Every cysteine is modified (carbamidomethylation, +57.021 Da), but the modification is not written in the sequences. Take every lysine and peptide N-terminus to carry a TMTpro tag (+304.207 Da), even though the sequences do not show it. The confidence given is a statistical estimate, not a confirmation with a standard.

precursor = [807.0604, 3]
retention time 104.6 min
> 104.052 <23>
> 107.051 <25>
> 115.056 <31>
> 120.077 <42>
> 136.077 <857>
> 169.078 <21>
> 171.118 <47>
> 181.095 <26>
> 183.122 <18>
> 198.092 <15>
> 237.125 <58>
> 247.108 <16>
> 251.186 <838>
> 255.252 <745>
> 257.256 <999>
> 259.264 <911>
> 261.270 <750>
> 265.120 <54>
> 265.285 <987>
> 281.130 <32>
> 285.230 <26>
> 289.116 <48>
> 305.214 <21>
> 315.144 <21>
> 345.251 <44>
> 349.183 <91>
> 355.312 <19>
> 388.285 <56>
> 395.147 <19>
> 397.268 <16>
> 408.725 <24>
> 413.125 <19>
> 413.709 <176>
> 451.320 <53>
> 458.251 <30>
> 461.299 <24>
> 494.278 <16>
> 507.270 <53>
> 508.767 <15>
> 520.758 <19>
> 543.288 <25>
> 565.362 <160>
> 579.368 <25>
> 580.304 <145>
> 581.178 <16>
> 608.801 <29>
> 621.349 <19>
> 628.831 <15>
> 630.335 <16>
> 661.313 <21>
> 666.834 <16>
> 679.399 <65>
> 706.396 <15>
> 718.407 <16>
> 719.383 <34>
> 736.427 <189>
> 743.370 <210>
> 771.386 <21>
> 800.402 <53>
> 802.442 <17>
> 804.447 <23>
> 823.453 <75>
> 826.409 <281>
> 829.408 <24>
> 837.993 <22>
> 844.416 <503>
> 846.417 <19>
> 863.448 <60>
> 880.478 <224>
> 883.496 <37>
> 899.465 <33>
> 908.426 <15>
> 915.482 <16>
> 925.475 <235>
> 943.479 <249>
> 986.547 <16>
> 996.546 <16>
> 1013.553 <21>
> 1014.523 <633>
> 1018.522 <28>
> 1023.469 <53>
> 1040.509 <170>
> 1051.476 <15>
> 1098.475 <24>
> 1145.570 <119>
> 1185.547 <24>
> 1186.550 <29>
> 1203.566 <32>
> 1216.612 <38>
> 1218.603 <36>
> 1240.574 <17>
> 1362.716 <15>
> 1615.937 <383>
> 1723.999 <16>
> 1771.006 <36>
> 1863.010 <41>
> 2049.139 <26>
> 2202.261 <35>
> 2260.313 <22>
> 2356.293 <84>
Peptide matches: {"SGMYTVAMAYCGSGNNK": 0.99}
Mods: only the fixed ones | Formula: C90[13C]14H165N23[15N]4O32S3 | Theoretical neutral mass: 2418.1627 Da | Mass error: -1.4 ppm | Bonds covered: 14 of 16 | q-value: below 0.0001 | Precursor neutral mass: 2418.159 Da | Order not fixed by the main ion series: S1-M3
What each peak is: 136.077 immonium Y; 1014.523 b_7; 844.416 b_5; 826.409 b_5-H2O; 943.479 b_6; 925.475 b_6-H2O; 880.478 y_6; 743.370 b_4; 736.427 y_4; 1040.509 y_7; 565.362 y_2; 580.304 b_3; 1145.570 b_8; 823.453 y_5; 679.399 y_3; 863.448 y_6-NH3; 451.320 y_1; 1023.469 y_7-NH3; 1216.612 b_9; 1203.566 y_8; 1186.550 y_8-NH3; 1185.547 y_8-H2O; 104.052 immonium M; 305.214 whole tag; 520.758 y_7²⁺

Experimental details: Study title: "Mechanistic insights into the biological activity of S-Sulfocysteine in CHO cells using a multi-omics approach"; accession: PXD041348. This sample is of Cricetulus griseus origin. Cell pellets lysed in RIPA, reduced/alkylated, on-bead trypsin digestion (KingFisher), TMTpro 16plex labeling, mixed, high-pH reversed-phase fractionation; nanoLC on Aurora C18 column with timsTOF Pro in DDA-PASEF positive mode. Experimental condition: run type: fraction series; strain: CHO-K1 GS; material: cells; extract: tryptic peptides, high pH reversed-phase fraction; fraction: fraction 4. The protease used was trypsin. The experiment used timsTOF Pro as its mass spectrometer.